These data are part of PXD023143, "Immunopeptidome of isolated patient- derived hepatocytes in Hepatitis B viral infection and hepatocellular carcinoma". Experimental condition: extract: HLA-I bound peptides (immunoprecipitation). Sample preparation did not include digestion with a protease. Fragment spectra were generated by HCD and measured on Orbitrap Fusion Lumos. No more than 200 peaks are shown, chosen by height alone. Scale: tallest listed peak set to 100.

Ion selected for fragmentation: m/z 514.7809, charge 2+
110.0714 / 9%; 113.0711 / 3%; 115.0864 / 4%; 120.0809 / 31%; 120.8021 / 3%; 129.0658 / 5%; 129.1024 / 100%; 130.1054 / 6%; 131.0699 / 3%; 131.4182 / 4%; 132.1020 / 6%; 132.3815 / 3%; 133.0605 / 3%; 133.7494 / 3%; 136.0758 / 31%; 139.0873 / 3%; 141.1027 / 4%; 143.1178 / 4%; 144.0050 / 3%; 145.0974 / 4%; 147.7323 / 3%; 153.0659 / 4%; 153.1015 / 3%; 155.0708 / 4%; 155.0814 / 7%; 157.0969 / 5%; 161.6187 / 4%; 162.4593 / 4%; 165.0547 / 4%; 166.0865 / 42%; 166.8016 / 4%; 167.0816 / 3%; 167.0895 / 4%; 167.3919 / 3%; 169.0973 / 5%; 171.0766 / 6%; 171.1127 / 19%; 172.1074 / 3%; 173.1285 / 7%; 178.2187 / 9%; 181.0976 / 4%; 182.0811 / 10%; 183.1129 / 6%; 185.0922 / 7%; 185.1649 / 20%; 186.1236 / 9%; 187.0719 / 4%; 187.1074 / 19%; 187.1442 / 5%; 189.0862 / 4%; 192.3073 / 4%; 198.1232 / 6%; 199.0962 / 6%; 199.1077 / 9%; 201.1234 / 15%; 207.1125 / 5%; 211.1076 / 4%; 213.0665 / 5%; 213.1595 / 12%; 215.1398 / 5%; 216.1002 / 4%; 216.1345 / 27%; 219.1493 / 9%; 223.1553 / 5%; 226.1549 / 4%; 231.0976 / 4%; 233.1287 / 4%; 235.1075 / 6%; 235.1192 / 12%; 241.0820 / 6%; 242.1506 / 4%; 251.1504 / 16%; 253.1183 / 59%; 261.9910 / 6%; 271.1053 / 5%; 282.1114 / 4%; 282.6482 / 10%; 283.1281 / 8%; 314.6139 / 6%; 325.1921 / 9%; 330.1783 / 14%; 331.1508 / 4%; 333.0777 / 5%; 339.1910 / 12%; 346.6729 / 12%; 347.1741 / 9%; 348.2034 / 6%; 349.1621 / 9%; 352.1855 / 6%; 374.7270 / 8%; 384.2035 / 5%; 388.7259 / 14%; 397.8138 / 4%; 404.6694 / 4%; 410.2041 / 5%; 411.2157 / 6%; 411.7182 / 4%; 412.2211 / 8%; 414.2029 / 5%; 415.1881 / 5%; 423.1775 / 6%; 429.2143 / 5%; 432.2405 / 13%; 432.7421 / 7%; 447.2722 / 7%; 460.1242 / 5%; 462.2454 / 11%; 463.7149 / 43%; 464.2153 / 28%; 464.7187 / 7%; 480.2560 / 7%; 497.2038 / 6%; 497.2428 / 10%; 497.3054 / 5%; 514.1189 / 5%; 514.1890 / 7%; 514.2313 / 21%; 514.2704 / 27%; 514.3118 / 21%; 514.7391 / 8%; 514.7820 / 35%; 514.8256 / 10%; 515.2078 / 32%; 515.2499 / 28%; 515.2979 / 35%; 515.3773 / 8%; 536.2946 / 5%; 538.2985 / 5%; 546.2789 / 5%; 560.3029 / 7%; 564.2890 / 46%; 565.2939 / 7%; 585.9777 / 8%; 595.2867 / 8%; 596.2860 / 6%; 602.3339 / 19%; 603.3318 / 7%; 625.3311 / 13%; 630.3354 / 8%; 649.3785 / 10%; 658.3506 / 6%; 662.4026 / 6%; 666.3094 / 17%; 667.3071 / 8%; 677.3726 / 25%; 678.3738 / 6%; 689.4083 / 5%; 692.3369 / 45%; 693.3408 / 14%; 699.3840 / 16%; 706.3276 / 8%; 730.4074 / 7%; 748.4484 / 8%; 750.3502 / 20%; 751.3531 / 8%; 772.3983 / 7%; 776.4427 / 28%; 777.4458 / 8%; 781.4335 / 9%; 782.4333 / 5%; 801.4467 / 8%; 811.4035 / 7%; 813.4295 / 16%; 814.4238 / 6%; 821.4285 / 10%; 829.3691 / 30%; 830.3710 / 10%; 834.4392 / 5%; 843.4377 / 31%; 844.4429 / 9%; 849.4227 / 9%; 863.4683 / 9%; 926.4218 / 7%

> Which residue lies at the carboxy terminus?
Phenylalanine [F].

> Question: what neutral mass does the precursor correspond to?
The neutral mass is 1027.547 Da, from (m/z − 1.00728) × 2.

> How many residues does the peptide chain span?
Residue count: 9.

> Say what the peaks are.
imm. H at 110.0714; imm. F at 120.0809; y1 at 166.0865; y1 13C at 167.0895; b2-H2O at 198.1232; b2-NH3 at 199.1077; b2 at 216.1345; y2-H2O at 235.1075; y2 at 253.1183; b5++ at 282.6482; b3 at 330.1783; b6++ at 339.1910; PHI internal at 348.2034; NPH internal at 349.1621; y3 at 352.1855; b7++ at 388.7259; b4-NH3 at 410.2041; b8++ at 432.2405; b8++ 13C at 432.7421; PHIV internal at 447.2722; NPHI internal at 462.2454; parent++ at 514.7820; a5 at 536.2946; b5-H2O at 546.2789; b5 at 564.2890; b5 13C at 565.2939; y5 at 602.3339; y5 13C at 603.3318; a6 at 649.3785; b6 at 677.3726; b6 13C at 678.3738; y6 at 699.3840; a7 at 748.4484; b7 at 776.4427; b7 13C at 777.4458; y7 at 813.4295; b8 at 863.4683

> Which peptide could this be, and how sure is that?
SKNPHIVSF [very strong, 99%]

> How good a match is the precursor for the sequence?
Calculation gives m/z 514.7798, hence an error of +2.1 ppm.

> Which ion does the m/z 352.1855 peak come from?
Peak m/z 352.1855 -> y3: the last 3 residues (VSF), charge 1+.